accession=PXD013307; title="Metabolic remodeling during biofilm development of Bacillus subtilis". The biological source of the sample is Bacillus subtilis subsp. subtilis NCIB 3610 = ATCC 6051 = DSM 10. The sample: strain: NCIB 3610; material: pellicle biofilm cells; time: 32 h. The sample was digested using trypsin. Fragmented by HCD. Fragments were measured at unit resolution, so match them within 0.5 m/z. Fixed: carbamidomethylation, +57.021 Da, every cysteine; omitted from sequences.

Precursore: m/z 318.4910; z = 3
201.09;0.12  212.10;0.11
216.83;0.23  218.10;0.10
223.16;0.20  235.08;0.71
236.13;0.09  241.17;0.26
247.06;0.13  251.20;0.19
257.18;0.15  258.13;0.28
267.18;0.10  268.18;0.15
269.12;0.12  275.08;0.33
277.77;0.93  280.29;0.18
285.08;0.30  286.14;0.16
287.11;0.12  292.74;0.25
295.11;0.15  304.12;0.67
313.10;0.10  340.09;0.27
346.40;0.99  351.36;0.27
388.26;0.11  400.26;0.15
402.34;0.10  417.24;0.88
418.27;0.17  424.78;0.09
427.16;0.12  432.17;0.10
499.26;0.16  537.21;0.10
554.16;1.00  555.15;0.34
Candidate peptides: {"DFHHIER": "98%"}
Calculated mass: 952.4515 Da
Precursor error: -0.4 ppm
Explained intensity: 54%
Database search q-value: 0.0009
Protein's organism: Bacillus subtilis
Residues the ladder does not order: D1-F2, E6-R7
Identified fragments:
- a2+, 235.08
- y4++, 277.77
- y2+, 304.12
- y5++, 346.40
- b3+ or y3-NH3+, 400.26
- y3+, 417.24
- y3+ isotope, 418.27
- b4+, 537.21
- y4+, 554.16
- y4+ isotope, 555.15